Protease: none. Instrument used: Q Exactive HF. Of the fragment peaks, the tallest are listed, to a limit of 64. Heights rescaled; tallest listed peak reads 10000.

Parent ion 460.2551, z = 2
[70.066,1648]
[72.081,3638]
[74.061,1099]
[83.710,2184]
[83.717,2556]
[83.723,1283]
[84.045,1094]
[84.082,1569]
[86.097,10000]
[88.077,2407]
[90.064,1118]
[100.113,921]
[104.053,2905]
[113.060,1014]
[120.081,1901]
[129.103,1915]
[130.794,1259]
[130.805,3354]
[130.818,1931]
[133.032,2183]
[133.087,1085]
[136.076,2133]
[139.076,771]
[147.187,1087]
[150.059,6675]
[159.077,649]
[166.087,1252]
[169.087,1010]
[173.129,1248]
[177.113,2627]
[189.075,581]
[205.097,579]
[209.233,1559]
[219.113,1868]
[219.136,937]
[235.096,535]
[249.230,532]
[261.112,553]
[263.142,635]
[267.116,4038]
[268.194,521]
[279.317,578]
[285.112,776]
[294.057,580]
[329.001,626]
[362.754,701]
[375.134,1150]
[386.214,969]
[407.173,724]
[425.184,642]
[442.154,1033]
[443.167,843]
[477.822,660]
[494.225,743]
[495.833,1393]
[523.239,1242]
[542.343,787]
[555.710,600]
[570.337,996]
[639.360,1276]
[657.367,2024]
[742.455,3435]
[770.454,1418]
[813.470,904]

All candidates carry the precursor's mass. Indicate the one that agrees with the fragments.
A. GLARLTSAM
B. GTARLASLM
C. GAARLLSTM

Result: B, GTARLASLM.

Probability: 99%
Assigned peaks: imm T = 74.061 | imm L/I = 86.097 | imm M = 104.053 | y1 = 150.059 | b2 = 159.077 | y2 = 263.142 | b4 = 386.214 | a6 = 542.343 | b6 = 570.337 | b7-H2O = 639.360 | b7 = 657.367 | a8 = 742.455 | b8 = 770.454